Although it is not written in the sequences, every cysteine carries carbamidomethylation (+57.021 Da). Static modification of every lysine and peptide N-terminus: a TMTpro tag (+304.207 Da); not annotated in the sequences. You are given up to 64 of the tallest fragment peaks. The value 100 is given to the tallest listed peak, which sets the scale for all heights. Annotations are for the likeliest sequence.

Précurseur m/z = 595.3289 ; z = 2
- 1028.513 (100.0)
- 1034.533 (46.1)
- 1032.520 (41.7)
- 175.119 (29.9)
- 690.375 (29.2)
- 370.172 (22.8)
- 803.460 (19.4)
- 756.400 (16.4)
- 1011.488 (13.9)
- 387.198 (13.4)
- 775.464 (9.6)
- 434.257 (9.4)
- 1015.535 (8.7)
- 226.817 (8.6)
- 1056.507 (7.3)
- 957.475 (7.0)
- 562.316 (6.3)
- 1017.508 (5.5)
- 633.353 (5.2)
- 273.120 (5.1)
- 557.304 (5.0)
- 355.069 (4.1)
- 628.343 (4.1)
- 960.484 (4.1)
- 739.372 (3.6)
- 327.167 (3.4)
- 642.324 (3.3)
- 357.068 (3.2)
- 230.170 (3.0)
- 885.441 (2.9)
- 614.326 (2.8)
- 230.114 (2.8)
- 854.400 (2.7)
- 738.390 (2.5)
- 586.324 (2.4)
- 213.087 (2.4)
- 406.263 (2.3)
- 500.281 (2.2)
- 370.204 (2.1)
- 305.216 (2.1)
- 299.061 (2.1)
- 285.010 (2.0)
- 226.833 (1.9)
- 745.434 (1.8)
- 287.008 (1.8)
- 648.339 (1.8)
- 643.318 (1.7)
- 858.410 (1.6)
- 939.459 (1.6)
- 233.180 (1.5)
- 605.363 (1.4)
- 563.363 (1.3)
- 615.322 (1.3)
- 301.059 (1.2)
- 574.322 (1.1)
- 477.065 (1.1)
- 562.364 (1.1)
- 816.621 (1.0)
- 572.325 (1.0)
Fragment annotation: 175.119 [y1 +R], 387.198 [y3 +PD], 500.281 [y4 +I], 557.304 [y5 +G], 628.343 [y6 +A], 756.400 [y7 +Q], 434.257 [b1 +E], 562.316 [b2 +Q], 633.353 [b3 +A], 690.375 [b4 +G], 803.460 [b5 +I], 1015.535 [b7 +PD], 273.120 [y2-NH3], 370.172 [y3-NH3], 738.390 [y7-H2O], 739.372 [y7-NH3], 406.263 [a1], 605.363 [a3], 775.464 [a5], 586.324 [parent-H2O^2], 305.216 [intact tag]
Best candidate: EQAGIPDR (0.99)
Modifications: only the fixed ones
Formula: C44[13C]7H85N13[15N]2O17
Explained intensity: 41%
Cleavages seen: 6 of 7
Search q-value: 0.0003
Observed mass: 1188.643 Da
Order taken from the database: P6-D7

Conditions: The proteins were cleaved with trypsin. MS used: Orbitrap Fusion Lumos.